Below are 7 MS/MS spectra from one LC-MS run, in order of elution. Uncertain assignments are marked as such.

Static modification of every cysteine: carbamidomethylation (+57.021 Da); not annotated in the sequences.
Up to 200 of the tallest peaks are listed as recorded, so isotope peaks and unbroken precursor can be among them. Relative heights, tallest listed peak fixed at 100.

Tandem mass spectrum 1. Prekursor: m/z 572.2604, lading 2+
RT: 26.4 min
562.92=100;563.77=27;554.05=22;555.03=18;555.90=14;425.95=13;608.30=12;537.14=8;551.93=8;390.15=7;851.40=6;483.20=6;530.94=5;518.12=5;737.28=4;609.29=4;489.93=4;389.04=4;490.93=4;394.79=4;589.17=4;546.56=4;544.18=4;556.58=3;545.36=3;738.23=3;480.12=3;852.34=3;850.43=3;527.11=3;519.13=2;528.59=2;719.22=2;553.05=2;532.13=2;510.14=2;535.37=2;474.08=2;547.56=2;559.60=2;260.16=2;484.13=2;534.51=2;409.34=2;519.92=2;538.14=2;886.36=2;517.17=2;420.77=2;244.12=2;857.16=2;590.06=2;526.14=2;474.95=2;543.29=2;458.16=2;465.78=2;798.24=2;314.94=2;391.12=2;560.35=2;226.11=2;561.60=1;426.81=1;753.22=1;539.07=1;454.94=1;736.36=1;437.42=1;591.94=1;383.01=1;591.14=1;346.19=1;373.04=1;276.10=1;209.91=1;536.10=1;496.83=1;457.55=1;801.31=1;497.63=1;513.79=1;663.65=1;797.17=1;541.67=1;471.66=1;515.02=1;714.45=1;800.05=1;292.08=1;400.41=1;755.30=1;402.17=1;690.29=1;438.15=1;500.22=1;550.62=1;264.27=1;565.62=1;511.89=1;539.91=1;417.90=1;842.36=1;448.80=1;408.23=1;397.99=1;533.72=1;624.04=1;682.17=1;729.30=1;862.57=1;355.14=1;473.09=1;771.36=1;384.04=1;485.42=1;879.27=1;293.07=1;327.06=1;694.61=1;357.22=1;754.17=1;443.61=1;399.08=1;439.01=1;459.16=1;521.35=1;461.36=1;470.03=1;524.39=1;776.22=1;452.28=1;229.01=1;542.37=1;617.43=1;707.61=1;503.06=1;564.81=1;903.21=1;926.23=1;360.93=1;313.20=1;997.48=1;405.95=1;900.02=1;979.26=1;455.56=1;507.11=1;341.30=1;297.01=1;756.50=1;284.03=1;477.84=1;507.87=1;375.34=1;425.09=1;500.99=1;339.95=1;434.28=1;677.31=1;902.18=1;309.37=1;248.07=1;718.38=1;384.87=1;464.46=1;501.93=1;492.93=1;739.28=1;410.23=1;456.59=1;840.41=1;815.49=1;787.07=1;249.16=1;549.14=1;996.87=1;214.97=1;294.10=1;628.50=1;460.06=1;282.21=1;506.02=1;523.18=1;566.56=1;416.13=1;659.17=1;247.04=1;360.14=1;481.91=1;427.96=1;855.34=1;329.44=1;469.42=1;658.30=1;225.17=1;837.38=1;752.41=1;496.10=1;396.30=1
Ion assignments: 390.15 -> y_3, 537.14 -> y_4, 608.30 -> y_5, 737.28 -> y_6, 851.40 -> y_7, 425.95 -> y_7++, 719.22 -> y_6-H2O, 389.04 -> b_3-NH3, 518.12 -> b_4-NH3, 589.17 -> b_5-NH3, 562.92 -> prec-H2O++, 391.12 -> y_3 M+1, 538.14 -> y_4 M+1, 590.06 -> b_5-NH3 M+1, 609.29 -> y_5 M+1, 852.34 -> y_7 M+1
ID: QYNEAFNEK picked at isotope +1 99%
Elemental formula: C50H71N13O18; Bond coverage: 5 of 8

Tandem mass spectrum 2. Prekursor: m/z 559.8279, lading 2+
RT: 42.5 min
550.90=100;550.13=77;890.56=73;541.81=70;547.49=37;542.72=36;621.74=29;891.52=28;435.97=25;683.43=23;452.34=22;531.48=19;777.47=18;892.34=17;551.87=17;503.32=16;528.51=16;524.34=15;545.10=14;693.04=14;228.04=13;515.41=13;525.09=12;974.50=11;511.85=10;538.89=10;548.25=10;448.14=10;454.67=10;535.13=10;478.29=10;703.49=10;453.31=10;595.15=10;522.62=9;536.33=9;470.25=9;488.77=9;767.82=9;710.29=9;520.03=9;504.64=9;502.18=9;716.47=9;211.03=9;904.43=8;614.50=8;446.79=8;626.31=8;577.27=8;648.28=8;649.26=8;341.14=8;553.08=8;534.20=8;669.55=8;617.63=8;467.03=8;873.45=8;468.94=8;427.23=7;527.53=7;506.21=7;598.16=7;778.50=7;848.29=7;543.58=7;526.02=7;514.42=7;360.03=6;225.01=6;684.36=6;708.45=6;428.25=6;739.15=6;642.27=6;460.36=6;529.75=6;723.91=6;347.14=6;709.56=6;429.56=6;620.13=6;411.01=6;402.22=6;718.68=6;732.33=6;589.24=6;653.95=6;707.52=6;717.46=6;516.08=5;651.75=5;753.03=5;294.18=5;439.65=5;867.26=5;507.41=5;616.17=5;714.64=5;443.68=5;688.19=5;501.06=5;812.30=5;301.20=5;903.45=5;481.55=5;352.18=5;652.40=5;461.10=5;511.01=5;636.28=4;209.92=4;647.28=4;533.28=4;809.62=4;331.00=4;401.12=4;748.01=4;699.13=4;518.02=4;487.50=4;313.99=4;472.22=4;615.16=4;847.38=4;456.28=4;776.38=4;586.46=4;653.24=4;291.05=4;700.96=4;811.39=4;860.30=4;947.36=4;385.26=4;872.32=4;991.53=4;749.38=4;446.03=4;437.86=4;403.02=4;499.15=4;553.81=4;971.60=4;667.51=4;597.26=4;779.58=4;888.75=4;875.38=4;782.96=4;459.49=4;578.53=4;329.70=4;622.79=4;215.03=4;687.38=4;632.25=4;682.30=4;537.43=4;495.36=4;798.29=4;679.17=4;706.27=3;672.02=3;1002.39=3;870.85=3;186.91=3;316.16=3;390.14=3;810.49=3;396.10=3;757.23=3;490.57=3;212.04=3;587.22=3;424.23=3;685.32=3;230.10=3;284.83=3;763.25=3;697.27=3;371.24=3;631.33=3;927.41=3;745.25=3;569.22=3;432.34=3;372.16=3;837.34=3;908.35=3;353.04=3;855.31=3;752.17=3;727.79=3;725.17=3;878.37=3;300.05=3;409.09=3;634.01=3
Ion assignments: 448.14 -> y_4, 547.49 -> y_5, 648.28 -> y_6, 777.47 -> y_7, 890.56 -> y_8, 228.04 -> b_2, 470.25 -> b_4, 971.60 -> b_9, 211.03 -> b_2-NH3, 452.34 -> b_4-H2O, 550.13 -> prec-H2O++, 778.50 -> y_7 M+1, 891.52 -> y_8 M+1
ID: VQLETVTLSK picked at isotope +1 99%
Elemental formula: C49H88N12O17; Bond coverage: 6 of 9

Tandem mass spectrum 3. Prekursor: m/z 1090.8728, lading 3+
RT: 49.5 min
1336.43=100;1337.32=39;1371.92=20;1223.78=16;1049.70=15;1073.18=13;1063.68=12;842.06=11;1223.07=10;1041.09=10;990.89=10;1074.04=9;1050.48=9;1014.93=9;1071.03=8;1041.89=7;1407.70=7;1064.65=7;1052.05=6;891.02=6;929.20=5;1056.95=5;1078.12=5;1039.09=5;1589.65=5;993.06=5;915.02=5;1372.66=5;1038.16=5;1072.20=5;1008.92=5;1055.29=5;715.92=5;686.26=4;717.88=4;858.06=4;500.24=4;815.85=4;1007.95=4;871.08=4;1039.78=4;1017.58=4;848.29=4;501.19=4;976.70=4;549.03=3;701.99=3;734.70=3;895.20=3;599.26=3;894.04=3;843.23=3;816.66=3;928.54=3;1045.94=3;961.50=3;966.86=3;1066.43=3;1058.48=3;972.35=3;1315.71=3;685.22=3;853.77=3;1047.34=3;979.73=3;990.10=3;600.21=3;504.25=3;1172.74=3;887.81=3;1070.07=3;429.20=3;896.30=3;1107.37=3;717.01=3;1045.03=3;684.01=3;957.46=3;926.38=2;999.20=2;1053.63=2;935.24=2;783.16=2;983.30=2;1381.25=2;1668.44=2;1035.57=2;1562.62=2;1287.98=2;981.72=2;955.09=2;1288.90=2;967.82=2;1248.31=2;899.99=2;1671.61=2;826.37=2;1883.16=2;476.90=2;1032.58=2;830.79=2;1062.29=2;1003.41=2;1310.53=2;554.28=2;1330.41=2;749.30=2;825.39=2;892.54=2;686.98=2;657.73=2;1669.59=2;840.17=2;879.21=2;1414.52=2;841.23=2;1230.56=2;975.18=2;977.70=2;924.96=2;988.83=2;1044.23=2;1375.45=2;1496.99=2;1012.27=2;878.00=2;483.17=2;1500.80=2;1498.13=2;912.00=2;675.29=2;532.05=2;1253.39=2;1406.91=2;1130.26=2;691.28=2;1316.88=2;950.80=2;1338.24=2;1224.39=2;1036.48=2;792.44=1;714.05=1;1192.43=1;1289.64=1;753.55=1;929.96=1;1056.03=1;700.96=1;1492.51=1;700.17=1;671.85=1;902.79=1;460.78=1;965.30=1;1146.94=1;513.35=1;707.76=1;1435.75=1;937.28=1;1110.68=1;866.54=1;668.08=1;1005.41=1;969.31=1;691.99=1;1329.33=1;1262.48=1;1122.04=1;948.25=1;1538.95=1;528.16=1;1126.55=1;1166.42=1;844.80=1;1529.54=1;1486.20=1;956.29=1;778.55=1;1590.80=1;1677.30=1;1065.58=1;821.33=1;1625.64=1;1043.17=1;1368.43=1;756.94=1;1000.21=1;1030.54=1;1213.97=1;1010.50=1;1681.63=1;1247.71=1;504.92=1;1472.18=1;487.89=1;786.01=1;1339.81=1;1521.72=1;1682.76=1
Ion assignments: 848.29 -> y_7, 1039.09 -> y_20++, 1223.07 -> y_24++, 1336.43 -> y_26++, 1371.92 -> y_27++, 1014.93 -> y_30+++, 599.26 -> b_6, 825.39 -> b_8
ID: VEVEAAPEPEAAQPAVPAAEPEAPAKDVTEEK picked at isotope +1 40% or VEVEAAPEPEAAQ(deam)PAVPAAEPEAPAKDVTEEK 10%

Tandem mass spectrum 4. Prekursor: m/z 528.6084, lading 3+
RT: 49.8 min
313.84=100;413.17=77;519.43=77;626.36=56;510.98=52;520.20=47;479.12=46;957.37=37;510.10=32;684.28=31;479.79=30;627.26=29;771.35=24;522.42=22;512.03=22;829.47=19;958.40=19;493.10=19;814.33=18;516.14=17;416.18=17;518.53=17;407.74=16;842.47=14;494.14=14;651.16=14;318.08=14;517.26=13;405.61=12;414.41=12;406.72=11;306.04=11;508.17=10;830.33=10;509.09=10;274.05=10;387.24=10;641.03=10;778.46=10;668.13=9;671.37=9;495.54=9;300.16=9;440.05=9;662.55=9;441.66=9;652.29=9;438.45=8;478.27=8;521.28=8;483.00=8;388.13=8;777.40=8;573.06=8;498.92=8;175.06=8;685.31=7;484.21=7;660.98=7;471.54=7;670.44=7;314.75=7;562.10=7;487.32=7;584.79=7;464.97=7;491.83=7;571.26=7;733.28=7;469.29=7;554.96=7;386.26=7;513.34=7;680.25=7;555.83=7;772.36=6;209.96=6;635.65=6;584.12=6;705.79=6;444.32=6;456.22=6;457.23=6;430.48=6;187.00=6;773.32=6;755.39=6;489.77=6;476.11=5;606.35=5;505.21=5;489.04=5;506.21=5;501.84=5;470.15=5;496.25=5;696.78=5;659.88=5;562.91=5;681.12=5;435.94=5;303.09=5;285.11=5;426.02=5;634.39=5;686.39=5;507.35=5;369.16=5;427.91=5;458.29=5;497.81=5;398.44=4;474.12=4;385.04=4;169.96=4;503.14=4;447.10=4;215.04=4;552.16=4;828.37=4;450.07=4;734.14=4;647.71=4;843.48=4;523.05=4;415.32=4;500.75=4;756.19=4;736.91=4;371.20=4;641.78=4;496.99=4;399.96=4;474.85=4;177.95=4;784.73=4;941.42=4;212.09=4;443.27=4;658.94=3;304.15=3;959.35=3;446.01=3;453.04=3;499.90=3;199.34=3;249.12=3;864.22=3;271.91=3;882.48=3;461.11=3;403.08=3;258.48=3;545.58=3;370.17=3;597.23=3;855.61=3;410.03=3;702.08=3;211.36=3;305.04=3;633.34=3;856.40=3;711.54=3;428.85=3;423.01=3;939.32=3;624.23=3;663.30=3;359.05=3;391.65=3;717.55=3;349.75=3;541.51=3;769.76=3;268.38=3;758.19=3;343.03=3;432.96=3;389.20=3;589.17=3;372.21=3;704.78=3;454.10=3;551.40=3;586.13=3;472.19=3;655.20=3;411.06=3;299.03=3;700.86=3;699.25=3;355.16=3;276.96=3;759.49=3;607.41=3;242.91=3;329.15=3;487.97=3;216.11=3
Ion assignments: 175.06 -> y_1, 416.18 -> y_3, 626.36 -> y_5, 313.84 -> y_5++, 755.39 -> y_6, 355.16 -> b_4, 684.28 -> b_7, 771.35 -> b_8, 828.37 -> b_9, 957.37 -> b_10, 479.12 -> b_10++, 641.03 -> b_13++, 405.61 -> b_9-H2O++, 522.42 -> prec-H2O+++, 627.26 -> y_5 M+1, 685.31 -> b_7 M+1, 772.36 -> b_8 M+1, 958.40 -> b_10 M+1
ID: TPGVDDVSGEPLIQR picked at isotope +1 99%
Elemental formula: C67H111N19O25; Bond coverage: 8 of 14

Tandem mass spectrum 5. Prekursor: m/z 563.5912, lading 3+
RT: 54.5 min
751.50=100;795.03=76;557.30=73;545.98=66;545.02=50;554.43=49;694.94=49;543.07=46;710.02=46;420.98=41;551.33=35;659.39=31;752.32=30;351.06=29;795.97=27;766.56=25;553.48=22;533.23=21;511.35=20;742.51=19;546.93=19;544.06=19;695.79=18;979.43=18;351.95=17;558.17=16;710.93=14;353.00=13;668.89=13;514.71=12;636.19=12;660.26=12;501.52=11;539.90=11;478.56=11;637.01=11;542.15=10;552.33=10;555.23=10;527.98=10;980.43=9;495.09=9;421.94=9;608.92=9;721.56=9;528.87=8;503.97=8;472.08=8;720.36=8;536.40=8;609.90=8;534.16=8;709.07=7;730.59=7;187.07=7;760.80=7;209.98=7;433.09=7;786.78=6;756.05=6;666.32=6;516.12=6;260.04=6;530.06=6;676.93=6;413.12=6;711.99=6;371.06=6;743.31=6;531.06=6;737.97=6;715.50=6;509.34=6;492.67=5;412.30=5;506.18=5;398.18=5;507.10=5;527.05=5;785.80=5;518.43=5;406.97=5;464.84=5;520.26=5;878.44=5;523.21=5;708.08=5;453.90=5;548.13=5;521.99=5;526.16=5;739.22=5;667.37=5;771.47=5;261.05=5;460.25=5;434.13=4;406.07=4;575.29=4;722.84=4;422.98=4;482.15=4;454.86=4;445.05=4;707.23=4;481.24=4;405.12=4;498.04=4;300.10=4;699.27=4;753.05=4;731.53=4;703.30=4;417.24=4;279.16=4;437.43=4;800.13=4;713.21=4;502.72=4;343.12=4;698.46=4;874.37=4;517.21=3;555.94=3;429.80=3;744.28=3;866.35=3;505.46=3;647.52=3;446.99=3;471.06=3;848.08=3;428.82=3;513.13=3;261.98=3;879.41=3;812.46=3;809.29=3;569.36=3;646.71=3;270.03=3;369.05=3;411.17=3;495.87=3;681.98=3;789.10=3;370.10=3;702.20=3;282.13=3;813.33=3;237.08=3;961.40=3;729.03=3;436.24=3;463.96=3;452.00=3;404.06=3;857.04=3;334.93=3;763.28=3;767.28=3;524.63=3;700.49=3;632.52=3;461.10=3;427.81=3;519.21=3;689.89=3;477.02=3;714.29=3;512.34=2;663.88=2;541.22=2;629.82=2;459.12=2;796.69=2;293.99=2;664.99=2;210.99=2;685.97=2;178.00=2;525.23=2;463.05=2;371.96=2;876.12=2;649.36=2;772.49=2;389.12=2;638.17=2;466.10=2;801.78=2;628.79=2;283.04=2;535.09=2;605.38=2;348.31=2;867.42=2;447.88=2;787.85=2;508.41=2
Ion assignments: 545.98 -> y_4, 551.33 -> y_8++, 608.92 -> y_9++, 659.39 -> y_10++, 694.94 -> y_11++, 751.50 -> y_12++, 501.52 -> y_12+++, 795.03 -> y_13++, 187.07 -> b_2, 514.71 -> b_9++, 742.51 -> y_12-H2O++, 557.30 -> prec-H2O+++, 546.93 -> y_4 M+1
ID: VSLATDFMYNHM(ox)SR picked at isotope +1 95%
Elemental formula: C72H110N20O23S2; Bond coverage: 8 of 13

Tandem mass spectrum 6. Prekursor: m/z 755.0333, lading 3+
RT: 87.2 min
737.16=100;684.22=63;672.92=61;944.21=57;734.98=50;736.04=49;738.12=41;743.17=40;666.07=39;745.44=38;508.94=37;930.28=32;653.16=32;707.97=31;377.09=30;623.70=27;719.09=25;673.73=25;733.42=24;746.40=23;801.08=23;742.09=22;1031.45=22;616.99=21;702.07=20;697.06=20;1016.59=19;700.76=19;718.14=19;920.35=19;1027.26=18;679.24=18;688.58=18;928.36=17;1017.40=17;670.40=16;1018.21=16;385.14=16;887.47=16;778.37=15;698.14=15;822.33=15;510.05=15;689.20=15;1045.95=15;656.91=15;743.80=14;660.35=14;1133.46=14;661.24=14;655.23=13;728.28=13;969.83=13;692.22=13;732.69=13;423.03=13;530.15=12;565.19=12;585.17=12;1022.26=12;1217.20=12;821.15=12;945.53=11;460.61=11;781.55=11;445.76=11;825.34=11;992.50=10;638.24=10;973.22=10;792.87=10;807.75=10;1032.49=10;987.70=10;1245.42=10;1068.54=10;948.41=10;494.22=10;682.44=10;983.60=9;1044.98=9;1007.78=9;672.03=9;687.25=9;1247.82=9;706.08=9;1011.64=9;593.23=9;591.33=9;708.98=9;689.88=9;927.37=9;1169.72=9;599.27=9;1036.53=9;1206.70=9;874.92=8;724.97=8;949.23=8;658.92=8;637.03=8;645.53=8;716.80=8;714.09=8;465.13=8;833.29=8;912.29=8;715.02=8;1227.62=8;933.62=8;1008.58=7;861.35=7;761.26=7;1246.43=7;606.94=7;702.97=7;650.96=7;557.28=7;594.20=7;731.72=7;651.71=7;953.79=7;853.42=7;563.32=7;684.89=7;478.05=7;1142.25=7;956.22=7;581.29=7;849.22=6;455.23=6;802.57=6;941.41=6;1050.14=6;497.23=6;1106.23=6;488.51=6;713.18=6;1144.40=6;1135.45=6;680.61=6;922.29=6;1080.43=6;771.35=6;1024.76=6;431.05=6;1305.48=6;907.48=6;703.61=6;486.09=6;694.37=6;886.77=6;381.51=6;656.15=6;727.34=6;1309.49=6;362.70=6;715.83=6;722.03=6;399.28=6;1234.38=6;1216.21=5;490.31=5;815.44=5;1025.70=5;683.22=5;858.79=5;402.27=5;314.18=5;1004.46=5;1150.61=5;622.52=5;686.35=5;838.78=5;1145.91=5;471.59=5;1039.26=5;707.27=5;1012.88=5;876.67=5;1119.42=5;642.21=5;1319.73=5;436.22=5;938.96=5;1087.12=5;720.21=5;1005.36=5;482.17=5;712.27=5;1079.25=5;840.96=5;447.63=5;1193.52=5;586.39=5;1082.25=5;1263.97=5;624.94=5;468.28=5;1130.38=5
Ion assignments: 377.09 -> y_3, 490.31 -> y_4, 653.16 -> y_5, 1031.45 -> y_8, 1144.40 -> y_9, 637.03 -> y_10++, 707.97 -> y_12++, 743.17 -> y_13++, 792.87 -> y_14++, 679.24 -> b_6, 778.37 -> b_7, 920.35 -> b_9, 1119.42 -> b_11, 616.99 -> b_12++, 660.35 -> b_13++, 742.09 -> b_14++, 887.47 -> b_16++, 987.70 -> b_18++, 1044.98 -> b_19++, 944.21 -> y_7 or b_17++, 1032.49 -> y_8 M+1
ID: YTDDALVAAAQLSYQYISDR 90%
Elemental formula: C100H151N25O35; Bond coverage: 14 of 19

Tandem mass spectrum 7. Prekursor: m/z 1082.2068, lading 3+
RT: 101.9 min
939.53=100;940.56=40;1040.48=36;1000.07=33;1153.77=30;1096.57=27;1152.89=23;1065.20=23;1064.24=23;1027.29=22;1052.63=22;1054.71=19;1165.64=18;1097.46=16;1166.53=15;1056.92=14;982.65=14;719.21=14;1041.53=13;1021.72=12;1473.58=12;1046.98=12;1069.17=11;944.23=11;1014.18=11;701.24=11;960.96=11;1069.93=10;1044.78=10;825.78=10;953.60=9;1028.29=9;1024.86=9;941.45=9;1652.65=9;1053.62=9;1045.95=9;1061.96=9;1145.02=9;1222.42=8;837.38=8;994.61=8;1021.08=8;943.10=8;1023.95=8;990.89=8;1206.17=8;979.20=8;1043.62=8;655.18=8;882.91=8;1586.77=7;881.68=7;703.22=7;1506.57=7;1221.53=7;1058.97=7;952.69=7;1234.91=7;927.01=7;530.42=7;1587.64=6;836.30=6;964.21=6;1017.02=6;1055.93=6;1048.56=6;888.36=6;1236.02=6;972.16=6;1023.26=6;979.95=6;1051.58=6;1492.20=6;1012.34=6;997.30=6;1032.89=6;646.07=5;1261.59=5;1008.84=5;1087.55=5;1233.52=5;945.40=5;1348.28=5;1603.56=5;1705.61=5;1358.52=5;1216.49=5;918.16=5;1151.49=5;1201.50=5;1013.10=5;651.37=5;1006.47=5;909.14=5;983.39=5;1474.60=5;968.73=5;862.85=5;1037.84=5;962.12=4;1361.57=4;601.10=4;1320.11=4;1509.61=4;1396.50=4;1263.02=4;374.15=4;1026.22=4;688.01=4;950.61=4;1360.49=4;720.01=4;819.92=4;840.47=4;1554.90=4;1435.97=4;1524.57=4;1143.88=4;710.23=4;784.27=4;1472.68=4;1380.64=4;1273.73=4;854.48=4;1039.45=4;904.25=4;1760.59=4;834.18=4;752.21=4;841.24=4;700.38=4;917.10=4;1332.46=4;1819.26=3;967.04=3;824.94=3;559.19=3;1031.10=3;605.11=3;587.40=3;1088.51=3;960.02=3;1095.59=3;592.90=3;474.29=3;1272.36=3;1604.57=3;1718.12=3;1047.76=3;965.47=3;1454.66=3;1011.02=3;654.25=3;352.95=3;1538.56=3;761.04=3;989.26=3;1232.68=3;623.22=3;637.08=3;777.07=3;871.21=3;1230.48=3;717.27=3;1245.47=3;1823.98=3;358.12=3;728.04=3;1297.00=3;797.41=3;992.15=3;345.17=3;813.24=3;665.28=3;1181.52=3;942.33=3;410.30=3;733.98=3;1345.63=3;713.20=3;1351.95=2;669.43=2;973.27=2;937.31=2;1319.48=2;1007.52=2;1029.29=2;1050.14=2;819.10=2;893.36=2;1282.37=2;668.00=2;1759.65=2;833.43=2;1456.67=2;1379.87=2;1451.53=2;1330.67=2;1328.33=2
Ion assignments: 374.15 -> y_3, 587.40 -> y_6, 700.38 -> y_7, 939.53 -> y_10, 1052.63 -> y_11, 1165.64 -> y_12, 1379.87 -> y_14, 719.21 -> b_8, 834.18 -> b_9, 1345.63 -> b_14, 1096.57 -> b_21++, 1152.89 -> b_22++, 701.24 -> b_8-H2O, 720.01 -> b_8 M+1, 940.56 -> y_10 M+1, 1053.62 -> y_11 M+1, 1166.53 -> y_12 M+1
ID: GFDGGDAVDPTSLLTEECDVLIPAALGGVINK picked at isotope +1 90%
Elemental formula: C141H227N35O50S; Bond coverage: 10 of 31

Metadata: Proteins were cut into peptides with trypsin. Peptide fragmentation: CID. Expect fragment mass errors of up to 0.5 m/z.